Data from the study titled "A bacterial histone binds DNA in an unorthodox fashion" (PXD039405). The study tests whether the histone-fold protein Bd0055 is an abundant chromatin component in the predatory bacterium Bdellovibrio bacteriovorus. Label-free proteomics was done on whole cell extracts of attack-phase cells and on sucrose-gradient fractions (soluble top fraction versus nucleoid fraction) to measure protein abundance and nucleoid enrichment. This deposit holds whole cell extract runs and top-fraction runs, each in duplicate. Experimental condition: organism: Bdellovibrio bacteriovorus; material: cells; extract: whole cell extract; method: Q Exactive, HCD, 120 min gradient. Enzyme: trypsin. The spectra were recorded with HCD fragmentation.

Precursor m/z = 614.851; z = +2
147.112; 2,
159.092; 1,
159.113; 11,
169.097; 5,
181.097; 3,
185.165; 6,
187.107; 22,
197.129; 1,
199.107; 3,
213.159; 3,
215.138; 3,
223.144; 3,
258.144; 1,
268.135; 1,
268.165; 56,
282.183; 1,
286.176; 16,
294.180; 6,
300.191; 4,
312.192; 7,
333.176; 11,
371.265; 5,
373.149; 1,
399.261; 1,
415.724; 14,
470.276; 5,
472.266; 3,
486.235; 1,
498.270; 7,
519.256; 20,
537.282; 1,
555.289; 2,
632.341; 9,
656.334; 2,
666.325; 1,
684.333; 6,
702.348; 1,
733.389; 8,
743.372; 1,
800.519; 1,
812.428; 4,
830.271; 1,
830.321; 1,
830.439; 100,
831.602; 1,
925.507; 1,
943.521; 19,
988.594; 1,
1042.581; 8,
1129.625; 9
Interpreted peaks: 147.112 -> y1 +K; 333.176 -> y3 +GE; 519.256 -> y4 +W; 632.341 -> y5 +L; 733.389 -> y6 +T; 830.439 -> y7 +P; 415.724 -> y7^2; 943.521 -> y8 +L; 472.266 -> y8^2; 1129.625 -> y10 +SV; 187.107 -> b2 +VS; 286.176 -> b3 +V; 399.261 -> b4 +L; 258.144 -> y2-H2O; 812.428 -> y7-H2O; 925.507 -> y8-H2O; 169.097 -> b2-H2O; 268.165 -> b3-H2O; 159.113 -> a2; 371.265 -> a4; 181.097 -> internal PT-H2O; 185.165 -> internal VL-CO; 197.129 -> internal TL-H2O; 199.107 -> internal PT; 213.159 -> internal VL; 215.138 -> internal TL; 282.183 -> internal SVL-H2O; 294.180 -> internal LPT-H2O; 300.191 -> internal SVL; 312.192 -> internal LPT; 373.149 -> internal WGE; 486.235 -> internal LWGE; 498.270 -> internal PTLW; 555.289 -> internal PTLWG; 684.333 -> internal PTLWGE; 159.092 -> imm W
Best candidate: VSVLPTLWGEK, confident
Modifications: none
Molecular formula: C58H93N13O16
Monoisotopic mass: 1227.6863 Da
Share of listed intensity explained: 93%
Bond coverage: 9 of 10
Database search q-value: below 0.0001